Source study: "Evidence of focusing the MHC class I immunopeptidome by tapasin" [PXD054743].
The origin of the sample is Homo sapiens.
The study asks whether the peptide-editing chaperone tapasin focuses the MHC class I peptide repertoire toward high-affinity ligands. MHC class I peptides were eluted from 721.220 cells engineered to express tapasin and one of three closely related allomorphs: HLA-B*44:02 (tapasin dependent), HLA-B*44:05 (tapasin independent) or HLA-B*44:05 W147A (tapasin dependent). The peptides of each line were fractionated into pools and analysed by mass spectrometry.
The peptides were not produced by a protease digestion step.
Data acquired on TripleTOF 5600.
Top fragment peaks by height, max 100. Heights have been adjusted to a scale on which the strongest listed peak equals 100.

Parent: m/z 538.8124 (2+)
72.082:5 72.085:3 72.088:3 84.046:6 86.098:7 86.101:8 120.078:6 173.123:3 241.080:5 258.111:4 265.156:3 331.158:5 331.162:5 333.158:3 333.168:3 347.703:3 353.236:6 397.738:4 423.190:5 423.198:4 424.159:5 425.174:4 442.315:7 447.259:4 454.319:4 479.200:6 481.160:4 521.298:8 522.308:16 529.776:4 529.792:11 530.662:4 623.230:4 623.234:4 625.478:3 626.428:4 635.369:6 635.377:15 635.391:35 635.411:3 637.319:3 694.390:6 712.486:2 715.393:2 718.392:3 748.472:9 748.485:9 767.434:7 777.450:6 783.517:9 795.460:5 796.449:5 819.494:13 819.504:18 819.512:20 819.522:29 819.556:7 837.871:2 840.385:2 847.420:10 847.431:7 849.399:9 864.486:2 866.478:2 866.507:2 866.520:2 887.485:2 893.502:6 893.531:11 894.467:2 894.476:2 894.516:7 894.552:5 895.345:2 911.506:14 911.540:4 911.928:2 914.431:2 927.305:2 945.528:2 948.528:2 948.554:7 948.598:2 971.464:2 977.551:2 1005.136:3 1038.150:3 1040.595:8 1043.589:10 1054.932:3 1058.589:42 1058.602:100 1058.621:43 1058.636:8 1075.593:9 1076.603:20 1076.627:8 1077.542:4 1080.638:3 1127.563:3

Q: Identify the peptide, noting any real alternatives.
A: QEALIRTVF
Probability: 99%

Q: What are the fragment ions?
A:
- 265.156: y2
- 522.308: y4
- 635.391: y5
- 748.472: y6
- 819.512: y7
- 948.554: y8
- 258.111: b2
- 911.540: b8
- 241.080: b2-NH3
- 694.390: b6-NH3
- 347.703: b6-NH3^2
- 397.738: b7-H2O^2
- 893.531: b8-H2O
- 894.516: b8-NH3
- 447.259: b8-H2O^2
- 72.082: V immonium
- 84.046: E-H2O immonium
- 86.098: L/I immonium
- 120.078: F immonium